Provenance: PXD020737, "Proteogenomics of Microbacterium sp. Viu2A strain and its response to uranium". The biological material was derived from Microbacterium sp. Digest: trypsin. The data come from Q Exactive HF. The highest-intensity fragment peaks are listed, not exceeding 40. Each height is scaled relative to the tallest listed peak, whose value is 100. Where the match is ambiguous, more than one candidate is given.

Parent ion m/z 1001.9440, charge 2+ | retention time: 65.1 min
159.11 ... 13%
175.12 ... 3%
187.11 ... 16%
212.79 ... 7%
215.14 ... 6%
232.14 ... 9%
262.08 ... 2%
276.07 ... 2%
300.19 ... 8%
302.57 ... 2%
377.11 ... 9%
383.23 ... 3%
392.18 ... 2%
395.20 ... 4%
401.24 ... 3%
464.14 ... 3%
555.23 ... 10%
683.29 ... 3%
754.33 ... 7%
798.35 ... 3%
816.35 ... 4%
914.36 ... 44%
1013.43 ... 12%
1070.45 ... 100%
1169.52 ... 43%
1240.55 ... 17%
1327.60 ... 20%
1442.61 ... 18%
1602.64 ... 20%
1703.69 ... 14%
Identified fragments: 175.12 = y1; 232.14 = y2; 395.20 = y3; 555.23 = y4; 683.29 = y5; 754.33 = y6; 914.36 = y7; 1013.43 = y8; 1070.45 = y9; 1169.52 = y10; 1240.55 = y11; 1327.60 = y12; 1442.61 = y13; 1602.64 = y14; 1703.69 = y15; 187.11 = b2; 300.19 = b3; 401.24 = b4; 383.23 = b4-H2O; 816.35 = b8-H2O; 159.11 = a2; 215.14 = internal LT; 262.08 = internal TC(+57.02); 276.07 = internal C(+57.02)D; 377.11 = internal TC(+57.02)D; 464.14 = internal TC(+57.02)DS
Suggested sequence: SVLTC(+57.02)DSAVGVC(+57.02)AQC(+57.02)YGR
Conf.: 99%
Chemical formula: C80H131N25O29S3
Calculated mass: 2001.8707 Da
Bonds covered: 16 of 17
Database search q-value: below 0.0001
Source protein: DNA-directed RNA polymerase subunit beta' (rpoC, A0AAJ5VCT3)
Precursor neutral mass: 2001.873 Da
Order taken from the database: S1-V2